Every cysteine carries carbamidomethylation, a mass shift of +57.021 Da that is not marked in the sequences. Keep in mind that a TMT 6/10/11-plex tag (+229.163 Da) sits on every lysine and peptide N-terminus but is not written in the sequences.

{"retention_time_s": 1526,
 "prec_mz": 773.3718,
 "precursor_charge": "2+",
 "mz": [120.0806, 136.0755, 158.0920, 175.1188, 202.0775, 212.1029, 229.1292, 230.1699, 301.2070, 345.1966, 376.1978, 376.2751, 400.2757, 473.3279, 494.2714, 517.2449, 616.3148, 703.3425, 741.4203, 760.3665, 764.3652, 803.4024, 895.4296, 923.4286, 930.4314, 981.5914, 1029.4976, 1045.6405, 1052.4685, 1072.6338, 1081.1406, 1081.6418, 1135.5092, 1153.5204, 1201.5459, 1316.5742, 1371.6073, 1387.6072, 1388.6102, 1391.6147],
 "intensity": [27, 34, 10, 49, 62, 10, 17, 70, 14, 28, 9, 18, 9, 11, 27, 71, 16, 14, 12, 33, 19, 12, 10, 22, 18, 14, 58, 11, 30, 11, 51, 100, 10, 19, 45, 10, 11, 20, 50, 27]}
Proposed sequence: N(deam)GDVSGYETFAR (prob. 0.99)
PTMs: deamidation on N1
Molecular formula: C64[13C]4H101N16[15N]O24
Error: -1.3 ppm
Cleavages seen: 9 of 11
Neutral mass: 1544.729 Da
Residues whose order the peaks leave open: G2-D3, F10-A11
Peak assignments: 175.12 = y_1, 494.27 = y_4, 930.43 = y_8, 1029.50 = y_9, 1201.55 = y_11, 345.20 = b_1, 517.24 = b_3, 616.31 = b_4, 703.34 = b_5, 760.37 = b_6, 923.43 = b_7, 1052.47 = b_8, 1153.52 = b_9, 158.09 = y_1-NH3, 229.13 = y_2-NH3, 376.20 = y_3-NH3, 1135.51 = b_9-H2O, 895.43 = a_7, 764.37 = precursor-H2O^2, 120.08 = imm(F), 136.08 = imm(Y), 230.17 = cleaved tag

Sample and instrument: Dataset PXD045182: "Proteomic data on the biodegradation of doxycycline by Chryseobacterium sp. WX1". Source organism: Chryseobacterium sp. P567. Sample details: strain: WX1; material: cells; time: 24 h; medium: doxycycline degradation medium. The digesting enzyme was trypsin. The instrument was Orbitrap Exploris 480, and the fragmentation method was HCD.